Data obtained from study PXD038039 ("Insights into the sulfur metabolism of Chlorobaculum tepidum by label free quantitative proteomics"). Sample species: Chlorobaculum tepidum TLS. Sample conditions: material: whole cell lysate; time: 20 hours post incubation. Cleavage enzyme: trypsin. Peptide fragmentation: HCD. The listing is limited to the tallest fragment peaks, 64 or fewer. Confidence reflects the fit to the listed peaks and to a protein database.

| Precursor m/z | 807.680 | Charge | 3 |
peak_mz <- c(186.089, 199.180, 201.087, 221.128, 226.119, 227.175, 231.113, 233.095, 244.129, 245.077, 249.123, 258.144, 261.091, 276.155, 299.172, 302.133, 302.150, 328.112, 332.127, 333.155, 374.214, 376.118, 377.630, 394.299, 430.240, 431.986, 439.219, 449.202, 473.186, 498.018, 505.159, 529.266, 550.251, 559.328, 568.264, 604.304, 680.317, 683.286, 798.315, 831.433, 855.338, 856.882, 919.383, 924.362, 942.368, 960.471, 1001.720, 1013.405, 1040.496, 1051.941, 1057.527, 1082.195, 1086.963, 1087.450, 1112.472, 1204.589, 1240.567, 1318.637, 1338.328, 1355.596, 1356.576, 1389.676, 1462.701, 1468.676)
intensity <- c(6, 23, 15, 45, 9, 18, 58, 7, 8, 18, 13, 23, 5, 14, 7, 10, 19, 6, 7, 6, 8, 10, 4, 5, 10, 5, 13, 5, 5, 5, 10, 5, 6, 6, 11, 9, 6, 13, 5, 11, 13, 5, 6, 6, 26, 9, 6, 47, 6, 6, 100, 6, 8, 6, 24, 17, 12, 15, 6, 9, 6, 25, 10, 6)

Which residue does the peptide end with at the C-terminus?
K, that is, lysine.

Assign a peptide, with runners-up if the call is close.
FTAEMEDELDKVASGDDEYEK
Certainty: almost certain
Next best: none

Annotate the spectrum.
201.087 -> int(AE), 221.128 -> a2, 231.113 -> b2-18, 233.095 -> int(EM-28), 244.129 -> int(DK), 245.077 -> int(ED), 249.123 -> b2, 258.144 -> y2-18, 261.091 -> int(EM), 276.155 -> y2, 302.133 -> int(TAE), 302.150 -> b3-18, 332.127 -> int(AEM), 376.118 -> int(MED), 439.219 -> y3, 449.202 -> b4, 473.186 -> int(DELD), 505.159 -> int(EMED), 550.251 -> y4-18, 568.264 -> y4, 683.286 -> y5, 798.315 -> y6, 855.338 -> y7, 856.882 -> y15(2+), 924.362 -> y8-18, 942.368 -> y8, 1013.405 -> y9, 1086.963 -> y19(2+), 1112.472 -> y10, 1240.567 -> y11, 1355.596 -> y12, 1468.676 -> y13
Likely co-fragmented peptide: IIANFPENLTEAQR (2+), giving 227.175 -> b2, 374.214 -> y3, 559.328 -> b5, 604.304 -> y5, 831.433 -> y7, 960.471 -> y8, 1057.527 -> y9, 1204.589 -> y10, 1318.637 -> y11, 1389.676 -> y12